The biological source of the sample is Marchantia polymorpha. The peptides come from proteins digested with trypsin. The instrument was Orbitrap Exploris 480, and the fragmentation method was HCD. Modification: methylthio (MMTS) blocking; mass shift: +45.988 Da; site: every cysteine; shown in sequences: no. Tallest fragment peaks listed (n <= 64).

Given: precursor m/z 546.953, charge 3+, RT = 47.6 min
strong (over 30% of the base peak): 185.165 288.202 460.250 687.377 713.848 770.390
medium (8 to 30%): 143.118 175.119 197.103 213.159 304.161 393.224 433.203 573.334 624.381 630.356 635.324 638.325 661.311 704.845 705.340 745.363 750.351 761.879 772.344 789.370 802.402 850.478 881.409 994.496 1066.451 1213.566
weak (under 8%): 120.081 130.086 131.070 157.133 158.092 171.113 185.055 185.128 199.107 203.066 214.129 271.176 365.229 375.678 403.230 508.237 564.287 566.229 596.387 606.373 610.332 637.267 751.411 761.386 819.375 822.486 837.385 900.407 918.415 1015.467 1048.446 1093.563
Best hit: VLGRPTPEQDIEER
Certainty: almost certain, 99%
Molecular formula: C69H115N21O25
Share of listed intensity explained: 50%
Measured neutral mass: 1637.837 Da
Order taken from the database: G3-R4, P5-T6
Fragment annotation: 713.848 [y12^2+] | 770.390 [y13^2+] | 185.165 [a2] | 175.119 [y1] | 661.311 [y5] | 304.161 [y2] | 789.370 [y6] | 624.381 [b6] | 850.478 [b8] | 433.203 [y3] | 1213.566 [y10] | 761.879 [y13-17^2+] | 213.159 [b2] | 705.340 [y12-17^2+] | 704.845 [y12-18^2+] | 143.118 [int LG-28] | 772.344 [y6-17] | 214.129 [int GR] | 761.386 [y13-18^2+] | 158.092 [y1-17] | 918.415 [y7] | 508.237 [y8^2+] | 606.373 [b6-18] | 822.486 [a8] | 596.387 [a6] | 1015.467 [y8] | 1093.563 [b10] | 171.113 [int LG] | 900.407 [y7-18] | 199.107 [int PT]
Probably co-isolated: LAAHGGGADSDGGLGDLR, 3+, precursor 546.93. Ions: 185.128 [b2] | 288.202 [y2] | 393.224 [b4] | 403.230 [y3] | 460.250 [y4] | 564.287 [b7] | 573.334 [y5] | 630.356 [y6] | 635.324 [b8] | 687.377 [y7] | 750.351 [b9] | 802.402 [y8] | 837.385 [b10] | 1066.451 [b13]